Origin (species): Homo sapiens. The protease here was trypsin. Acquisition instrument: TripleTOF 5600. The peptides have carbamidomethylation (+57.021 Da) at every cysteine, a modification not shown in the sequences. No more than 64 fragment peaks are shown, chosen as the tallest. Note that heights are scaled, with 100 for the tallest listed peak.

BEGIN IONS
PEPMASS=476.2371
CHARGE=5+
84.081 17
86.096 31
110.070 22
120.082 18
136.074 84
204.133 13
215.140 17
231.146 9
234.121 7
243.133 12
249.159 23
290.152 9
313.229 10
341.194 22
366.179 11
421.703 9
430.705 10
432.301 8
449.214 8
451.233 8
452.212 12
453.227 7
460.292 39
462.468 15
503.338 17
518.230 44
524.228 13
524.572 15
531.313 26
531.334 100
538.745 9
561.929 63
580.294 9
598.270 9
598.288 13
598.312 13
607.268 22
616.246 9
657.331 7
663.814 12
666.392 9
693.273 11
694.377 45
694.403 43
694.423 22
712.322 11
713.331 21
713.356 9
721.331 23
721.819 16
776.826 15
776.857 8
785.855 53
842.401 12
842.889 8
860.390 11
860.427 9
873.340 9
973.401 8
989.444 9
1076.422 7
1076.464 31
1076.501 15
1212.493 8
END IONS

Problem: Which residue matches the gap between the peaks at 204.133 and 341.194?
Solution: The two peaks differ by 137.061; this matches histidine (H), residue mass 137.059.

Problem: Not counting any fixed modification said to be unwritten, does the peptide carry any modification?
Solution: No modification to report.

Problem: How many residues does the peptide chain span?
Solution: Peptide length = 20 residues.

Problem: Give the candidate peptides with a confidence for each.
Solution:
1) KLAFAYLEDLHSEFDEQHGK, 99%

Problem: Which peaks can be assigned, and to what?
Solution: 531.334 b5, 136.074 Imm-Y, 561.929 y14^3, 785.855 y13^2, 694.403 b6, 460.292 b4, 1076.464 y9, 86.096 Imm-L/I, 721.331 y12^2, 341.194 y3, 607.268 y10^2, 110.070 Imm-H, 713.331 y6, 120.082 Imm-F, 84.081 Imm-K-NH3, 503.338 a5, 776.826 y13-H2O^2, 524.228 y13^3, 204.133 y2, 598.288 y5, 842.401 y14^2, 663.814 y11^2, 860.390 y7, 712.322 y12-H2O^2, 366.179 internal-DLH, 430.705 y7^2, 313.229 b3, 580.294 y5-H2O, 421.703 y7-H2O^2, 598.270 y10-H2O^2, 989.444 y8, 290.152 internal-AFA, 538.745 y9^2, 432.301 a4

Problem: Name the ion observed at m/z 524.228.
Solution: Identity of m/z 524.228: y13^3 - the last 13 residues (EDLHSEFDEQHGK), charge 3+.